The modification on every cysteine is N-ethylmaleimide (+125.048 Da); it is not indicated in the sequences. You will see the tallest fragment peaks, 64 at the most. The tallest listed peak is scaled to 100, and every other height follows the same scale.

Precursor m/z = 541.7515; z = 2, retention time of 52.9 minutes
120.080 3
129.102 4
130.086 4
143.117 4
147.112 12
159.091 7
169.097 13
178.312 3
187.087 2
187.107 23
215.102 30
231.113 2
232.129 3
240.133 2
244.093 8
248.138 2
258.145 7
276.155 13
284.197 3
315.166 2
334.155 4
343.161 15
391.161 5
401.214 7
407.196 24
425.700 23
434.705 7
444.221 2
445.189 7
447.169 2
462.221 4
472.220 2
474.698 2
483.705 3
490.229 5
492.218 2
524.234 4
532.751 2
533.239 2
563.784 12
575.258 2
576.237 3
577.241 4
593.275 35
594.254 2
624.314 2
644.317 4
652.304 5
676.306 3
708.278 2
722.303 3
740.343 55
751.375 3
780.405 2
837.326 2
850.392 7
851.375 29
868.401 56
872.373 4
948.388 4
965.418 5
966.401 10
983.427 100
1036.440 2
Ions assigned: y1 147.11 | y2 276.16 | y3 407.20 | y4 593.28 | y5 740.34 | y6 868.40 | y6²⁺ 434.71 | y7 983.43 | y7²⁺ 492.22 | b2 215.10 | b3 343.16 | b4 490.23 | b5 676.31 | y1-H2O 129.10 | y1-NH3 130.09 | y2-H2O 258.15 | y6-H2O 850.39 | y6-NH3 851.38 | y6-H2O²⁺ 425.70 | y7-H2O 965.42 | y7-NH3 966.40 | y7-NH3²⁺ 483.71 | b4-H2O 472.22 | a2 187.11 | a3 315.17 | p-H2O²⁺ 532.75 | p-NH3²⁺ 533.24 | internal-DQ 244.09 | internal-FW 334.16 | internal-DQF 391.16 | internal-WME 447.17 | internal-DQFW 577.24 | imm. F 120.08 | imm. W 159.09
ID: VDQFWMEK (confident, 99%)
Modifications: none; Chemical formula: C50H71N11O14S; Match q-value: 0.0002; Measured neutral mass: 1081.488 Da

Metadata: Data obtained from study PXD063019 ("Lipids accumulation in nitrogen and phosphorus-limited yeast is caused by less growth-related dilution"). The study covers Yarrowia lipolytica and Rhodotorula toruloides. Experimental condition: strain: IFO0880; material: cells; method: label-free data-dependent acquisition, Orbitrap Fusion Lumos. Digestion: trypsin. The peptide ions were fragmented by HCD.